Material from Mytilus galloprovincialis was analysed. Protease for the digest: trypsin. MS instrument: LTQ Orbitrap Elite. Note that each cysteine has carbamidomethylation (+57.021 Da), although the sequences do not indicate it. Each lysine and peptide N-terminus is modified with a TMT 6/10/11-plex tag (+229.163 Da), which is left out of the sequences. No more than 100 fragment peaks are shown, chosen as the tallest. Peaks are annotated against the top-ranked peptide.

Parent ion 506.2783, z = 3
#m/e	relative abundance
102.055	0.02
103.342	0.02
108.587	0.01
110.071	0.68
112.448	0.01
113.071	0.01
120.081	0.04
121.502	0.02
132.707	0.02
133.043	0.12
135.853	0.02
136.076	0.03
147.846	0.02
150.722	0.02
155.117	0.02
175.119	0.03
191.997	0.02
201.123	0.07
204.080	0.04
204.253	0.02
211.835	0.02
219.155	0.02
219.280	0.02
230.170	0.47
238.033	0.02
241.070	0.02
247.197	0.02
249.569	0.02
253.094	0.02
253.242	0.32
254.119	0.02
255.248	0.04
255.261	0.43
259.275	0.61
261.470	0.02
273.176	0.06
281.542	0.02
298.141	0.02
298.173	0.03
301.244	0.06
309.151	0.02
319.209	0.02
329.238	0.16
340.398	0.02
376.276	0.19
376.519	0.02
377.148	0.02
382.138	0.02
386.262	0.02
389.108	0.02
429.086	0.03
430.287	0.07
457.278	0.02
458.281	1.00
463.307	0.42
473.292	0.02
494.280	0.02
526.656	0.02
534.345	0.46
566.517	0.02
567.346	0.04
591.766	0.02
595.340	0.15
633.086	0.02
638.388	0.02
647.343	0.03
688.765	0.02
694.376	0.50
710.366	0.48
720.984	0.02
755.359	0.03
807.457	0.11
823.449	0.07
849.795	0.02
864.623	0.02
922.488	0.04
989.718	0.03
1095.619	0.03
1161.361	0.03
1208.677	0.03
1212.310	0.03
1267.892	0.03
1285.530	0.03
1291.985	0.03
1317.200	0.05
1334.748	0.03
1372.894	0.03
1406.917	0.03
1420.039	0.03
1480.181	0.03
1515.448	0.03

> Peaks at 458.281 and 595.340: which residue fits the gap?
The residue mass of histidine (H) is 137.059, which matches the gap of 137.059.

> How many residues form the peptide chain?
9 residues in total.

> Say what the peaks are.
y1 (376.28); y2 (463.31); y3 (534.35); y4 (694.38); y5 (807.46); y6 (922.49); b1 (329.24); b2 (458.28); b3 (595.34); b3^2 (298.17); b4 (710.37); b5 (823.45); a1 (301.24); a2 (430.29); a3 (567.35); internal HD (253.09); internal EHD (382.14); immonium E (102.06); immonium H (110.07); immonium C(cam) (133.04); whole tag (230.17)

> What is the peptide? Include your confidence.
VEHDLCASK (confidence 99%)

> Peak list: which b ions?
b1, b2, b3, b4 and b5.

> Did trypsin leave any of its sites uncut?
No missed sites.

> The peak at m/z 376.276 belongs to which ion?
That peak, m/z 376.276, is y1: the last residue (K), charge 1+.